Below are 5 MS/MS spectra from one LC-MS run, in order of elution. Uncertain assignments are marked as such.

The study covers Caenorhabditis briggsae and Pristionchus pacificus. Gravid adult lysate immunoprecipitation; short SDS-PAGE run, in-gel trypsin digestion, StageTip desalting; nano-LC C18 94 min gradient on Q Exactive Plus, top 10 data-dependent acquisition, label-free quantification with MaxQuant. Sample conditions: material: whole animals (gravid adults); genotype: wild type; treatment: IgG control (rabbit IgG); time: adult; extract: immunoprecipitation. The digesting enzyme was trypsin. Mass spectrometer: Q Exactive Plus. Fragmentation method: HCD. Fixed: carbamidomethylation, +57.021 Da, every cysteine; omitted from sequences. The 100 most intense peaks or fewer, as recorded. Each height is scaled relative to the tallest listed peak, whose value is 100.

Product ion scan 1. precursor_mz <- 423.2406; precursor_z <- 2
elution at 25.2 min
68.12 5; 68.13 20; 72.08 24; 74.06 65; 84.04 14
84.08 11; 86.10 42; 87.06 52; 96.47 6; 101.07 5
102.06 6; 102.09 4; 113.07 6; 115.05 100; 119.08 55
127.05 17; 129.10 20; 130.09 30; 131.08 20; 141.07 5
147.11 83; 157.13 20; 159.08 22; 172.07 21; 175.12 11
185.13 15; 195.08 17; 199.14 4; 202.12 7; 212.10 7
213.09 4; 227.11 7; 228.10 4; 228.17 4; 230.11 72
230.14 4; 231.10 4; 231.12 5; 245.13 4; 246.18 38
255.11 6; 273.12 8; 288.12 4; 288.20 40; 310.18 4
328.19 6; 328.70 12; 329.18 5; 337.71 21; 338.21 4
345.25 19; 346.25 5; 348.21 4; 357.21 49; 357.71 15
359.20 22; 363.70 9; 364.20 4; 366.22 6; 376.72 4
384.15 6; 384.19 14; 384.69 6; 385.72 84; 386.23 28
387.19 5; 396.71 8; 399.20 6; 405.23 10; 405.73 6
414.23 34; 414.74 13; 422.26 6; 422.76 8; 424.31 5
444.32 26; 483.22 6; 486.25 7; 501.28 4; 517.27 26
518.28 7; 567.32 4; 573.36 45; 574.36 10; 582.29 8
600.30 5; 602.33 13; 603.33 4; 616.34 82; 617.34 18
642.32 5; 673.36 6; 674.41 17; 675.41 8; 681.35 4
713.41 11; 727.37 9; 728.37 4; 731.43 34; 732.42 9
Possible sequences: none found

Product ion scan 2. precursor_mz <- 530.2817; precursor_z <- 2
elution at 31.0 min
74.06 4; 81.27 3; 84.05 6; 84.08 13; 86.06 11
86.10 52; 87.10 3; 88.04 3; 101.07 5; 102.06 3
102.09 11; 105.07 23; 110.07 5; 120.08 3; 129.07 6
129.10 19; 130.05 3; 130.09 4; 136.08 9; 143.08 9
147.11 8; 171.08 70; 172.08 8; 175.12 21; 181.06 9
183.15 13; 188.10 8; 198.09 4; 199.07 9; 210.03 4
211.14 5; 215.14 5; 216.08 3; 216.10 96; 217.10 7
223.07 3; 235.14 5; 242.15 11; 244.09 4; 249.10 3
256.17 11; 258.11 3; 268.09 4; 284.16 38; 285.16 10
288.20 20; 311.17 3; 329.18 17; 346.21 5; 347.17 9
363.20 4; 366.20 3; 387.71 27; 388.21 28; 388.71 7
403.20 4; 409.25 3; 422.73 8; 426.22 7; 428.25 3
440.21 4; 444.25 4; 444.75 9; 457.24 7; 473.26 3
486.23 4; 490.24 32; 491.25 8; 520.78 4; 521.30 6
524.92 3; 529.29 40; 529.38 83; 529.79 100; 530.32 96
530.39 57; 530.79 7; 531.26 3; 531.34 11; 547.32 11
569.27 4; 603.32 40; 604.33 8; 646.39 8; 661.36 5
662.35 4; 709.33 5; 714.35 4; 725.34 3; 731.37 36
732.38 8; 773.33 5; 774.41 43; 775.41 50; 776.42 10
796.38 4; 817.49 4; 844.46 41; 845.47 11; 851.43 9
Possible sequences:
- NTLEQWLR, probability 40%
- NTLQEWLR, probability 15%
- something else, probability 45%
The peaks leave doubt about the order of one residue pair.
Interpreted peaks (best match): b2 at 216.10; imm L/I at 86.10; y6 at 844.46; y1 at 175.12; y2 at 288.20; b3 at 329.18; y6 13C at 845.47; b2-NH3 at 199.07; a2 at 188.10; b2 13C at 217.10; imm E-H2O at 84.05; imm Q at 101.07; b2-H2O at 198.09; b4-H2O at 440.21; imm T at 74.06; y5-NH3 at 714.35; imm E at 102.06; b3-H2O at 311.17; imm L/I 13C at 87.10; y7²⁺ at 473.26; y5²⁺ at 366.20

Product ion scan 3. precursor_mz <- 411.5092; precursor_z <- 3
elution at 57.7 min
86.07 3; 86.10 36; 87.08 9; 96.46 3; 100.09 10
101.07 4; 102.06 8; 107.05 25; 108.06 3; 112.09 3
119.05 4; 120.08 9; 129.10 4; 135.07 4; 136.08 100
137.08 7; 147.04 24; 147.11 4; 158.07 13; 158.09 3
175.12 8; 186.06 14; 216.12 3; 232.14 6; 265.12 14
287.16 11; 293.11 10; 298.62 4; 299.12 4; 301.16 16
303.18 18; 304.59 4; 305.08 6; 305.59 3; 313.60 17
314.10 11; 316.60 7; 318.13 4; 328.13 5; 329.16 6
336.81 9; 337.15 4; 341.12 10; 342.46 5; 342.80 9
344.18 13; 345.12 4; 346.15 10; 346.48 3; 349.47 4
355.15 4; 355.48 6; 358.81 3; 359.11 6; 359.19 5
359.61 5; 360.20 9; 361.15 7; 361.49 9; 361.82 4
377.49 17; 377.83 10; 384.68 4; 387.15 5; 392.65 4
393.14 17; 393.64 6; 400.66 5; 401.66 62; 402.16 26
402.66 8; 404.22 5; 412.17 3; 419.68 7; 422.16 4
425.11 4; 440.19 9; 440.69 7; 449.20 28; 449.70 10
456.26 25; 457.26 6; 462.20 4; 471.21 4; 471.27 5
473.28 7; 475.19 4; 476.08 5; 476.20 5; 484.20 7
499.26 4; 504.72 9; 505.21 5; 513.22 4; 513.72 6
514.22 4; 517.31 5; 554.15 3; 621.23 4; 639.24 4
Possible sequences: no confident match

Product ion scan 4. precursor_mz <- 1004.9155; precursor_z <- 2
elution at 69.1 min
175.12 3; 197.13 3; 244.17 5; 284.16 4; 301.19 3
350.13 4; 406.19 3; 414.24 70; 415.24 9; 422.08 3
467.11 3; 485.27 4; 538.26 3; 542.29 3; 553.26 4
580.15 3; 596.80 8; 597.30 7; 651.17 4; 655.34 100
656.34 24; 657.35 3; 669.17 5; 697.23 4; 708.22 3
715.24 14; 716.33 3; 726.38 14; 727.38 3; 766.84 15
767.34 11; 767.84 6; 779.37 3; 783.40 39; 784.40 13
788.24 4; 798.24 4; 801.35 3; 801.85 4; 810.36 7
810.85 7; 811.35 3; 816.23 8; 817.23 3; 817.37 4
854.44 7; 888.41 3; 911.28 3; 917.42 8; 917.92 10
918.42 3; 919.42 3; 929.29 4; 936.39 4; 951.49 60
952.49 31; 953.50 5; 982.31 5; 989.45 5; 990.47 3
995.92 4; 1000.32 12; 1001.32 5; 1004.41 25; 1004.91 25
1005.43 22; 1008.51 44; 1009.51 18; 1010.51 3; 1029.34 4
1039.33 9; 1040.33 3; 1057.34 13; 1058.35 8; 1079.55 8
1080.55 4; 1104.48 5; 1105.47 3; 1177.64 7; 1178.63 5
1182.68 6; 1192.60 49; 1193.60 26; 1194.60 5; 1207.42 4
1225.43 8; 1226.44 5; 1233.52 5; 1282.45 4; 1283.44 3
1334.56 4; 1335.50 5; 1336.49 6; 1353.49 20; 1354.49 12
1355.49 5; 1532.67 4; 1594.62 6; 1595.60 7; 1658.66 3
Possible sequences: unassigned

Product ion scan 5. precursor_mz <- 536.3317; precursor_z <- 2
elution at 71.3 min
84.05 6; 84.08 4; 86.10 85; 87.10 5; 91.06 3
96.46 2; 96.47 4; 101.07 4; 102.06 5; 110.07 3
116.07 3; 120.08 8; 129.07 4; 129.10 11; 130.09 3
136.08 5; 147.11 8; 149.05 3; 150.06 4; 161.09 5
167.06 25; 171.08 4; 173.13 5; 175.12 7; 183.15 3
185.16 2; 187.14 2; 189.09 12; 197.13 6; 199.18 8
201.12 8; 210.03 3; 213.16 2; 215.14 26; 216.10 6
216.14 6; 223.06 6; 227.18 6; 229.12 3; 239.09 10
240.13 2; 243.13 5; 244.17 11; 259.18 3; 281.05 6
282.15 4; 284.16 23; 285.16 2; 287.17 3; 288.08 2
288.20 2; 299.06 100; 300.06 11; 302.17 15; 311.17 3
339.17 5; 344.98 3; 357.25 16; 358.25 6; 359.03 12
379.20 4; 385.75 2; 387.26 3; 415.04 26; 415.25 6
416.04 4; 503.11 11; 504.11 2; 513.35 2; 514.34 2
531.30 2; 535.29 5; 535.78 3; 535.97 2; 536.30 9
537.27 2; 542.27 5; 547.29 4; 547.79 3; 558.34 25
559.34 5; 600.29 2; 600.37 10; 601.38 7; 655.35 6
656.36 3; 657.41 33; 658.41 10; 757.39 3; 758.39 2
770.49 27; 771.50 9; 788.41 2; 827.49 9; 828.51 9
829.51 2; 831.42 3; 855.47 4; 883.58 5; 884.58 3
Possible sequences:
- TSIIVGNVIR, probability 85%
- something else, probability 15%
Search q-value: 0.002; Protein match: Uncharacterized protein (WBGene00108550, A0A2A6BPL4); Protein positions: 906-915
Interpreted peaks: imm L/I at 86.10; y6 at 657.41; y7 at 770.49; y5 at 558.34; b3-H2O at 284.16; b3 at 302.17; b2 at 189.09; y6 13C at 658.41; y7 13C at 771.50; y1 at 175.12; b4 at 415.25; a2 at 161.09; y8 at 883.58; imm L/I 13C at 87.10; y5 13C at 559.34; b2-H2O at 171.08; y8 13C at 884.58; a4 at 387.26; y7²⁺ at 385.75; b3-H2O 13C at 285.16; y2 at 288.20